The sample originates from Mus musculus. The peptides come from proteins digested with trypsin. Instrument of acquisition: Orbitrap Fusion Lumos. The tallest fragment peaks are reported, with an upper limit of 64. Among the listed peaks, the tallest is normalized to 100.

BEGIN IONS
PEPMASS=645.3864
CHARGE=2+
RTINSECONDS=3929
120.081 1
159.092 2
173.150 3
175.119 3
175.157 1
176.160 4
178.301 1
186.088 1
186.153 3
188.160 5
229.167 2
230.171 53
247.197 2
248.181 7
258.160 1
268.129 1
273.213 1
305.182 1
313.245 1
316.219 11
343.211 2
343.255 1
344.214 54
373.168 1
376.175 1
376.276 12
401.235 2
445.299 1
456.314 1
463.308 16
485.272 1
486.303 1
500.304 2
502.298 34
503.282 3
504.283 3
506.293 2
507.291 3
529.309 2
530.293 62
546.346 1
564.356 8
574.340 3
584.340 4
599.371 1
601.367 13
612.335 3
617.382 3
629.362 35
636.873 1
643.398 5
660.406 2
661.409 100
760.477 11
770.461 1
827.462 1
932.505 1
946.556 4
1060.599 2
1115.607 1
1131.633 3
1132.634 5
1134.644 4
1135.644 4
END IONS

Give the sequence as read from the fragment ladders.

The precursor sits at m/z 645.3864 with charge 2+, so the neutral mass is 1288.758 Da.

y series read C-terminus first; origin at water plus a proton (19.018):
y1 376.276: +357.258 = K(+229.16)
y2 463.308: +87.032 = S
y3 564.356: +101.048 = T
y4 661.409: +97.053 = P
y5 760.477: +99.068 = V
y6 946.556: +186.079 = W
Delta (MH+ - last y): 343.21 = N with the terminal +229.16

b-ion series, N-terminus onward, starting at 1.007 (a proton):
b1 344.214: +343.207 = N with the terminal +229.16
b2 530.293: +186.079 = W
b3 629.362: +99.069 = V
b5 827.462: +198.100 = a gap (could be P + T, in either order)
Delta (MH+ - H2O - last b): 444.29 = a gap (could be K(+229.16) + S, in either order)

Matched peptide: (tmt)-NWVPTSK(tmt). Calculated mass: 1288.755 Da.

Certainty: near certain
Peak identities: 159.092 (W immonium); 230.171 (intact tag); 316.219 (a1); 344.214 (b1); 376.276 (y1); 445.299 (y2-H2O); 463.308 (y2); 502.298 (a2); 530.293 (b2); 546.346 (y3-H2O); 564.356 (y3); 601.367 (a3); 612.335 (b3-NH3); 629.362 (b3); 636.873 (p-NH3++); 643.398 (y4-H2O); 661.409 (y4); 760.477 (y5); 827.462 (b5); 946.556 (y6)